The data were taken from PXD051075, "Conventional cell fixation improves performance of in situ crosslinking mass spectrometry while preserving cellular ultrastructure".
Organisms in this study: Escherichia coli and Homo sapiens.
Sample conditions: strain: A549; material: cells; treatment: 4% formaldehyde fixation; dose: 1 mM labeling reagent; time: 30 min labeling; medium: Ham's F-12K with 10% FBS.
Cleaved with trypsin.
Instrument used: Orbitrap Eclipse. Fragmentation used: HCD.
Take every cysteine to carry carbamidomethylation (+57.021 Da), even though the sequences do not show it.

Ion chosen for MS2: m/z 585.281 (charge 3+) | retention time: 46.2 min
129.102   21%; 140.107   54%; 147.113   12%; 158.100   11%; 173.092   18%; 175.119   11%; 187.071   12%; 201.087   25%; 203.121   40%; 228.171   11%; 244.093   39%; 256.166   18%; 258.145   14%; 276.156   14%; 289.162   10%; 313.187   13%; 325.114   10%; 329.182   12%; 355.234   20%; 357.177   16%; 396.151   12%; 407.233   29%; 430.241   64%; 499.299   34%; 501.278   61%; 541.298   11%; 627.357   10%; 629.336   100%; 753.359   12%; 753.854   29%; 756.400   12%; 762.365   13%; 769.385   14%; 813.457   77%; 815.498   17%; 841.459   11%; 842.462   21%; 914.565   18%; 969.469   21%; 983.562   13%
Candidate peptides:
  MVQEAEK(prop)YKAEDEK (20%)
  MVQEAEKYK(prop)AEDEK (20%)
Neutral mass: 1752.821 Da
Peak labels, taking the likeliest candidate: y1-H2O = 129.10, y1 = 147.11, a2 = 203.12, y2-H2O = 258.15, y2 = 276.16, y12-H2O^2 = 753.36, y12-NH3^2 = 753.85, y12^2 = 762.37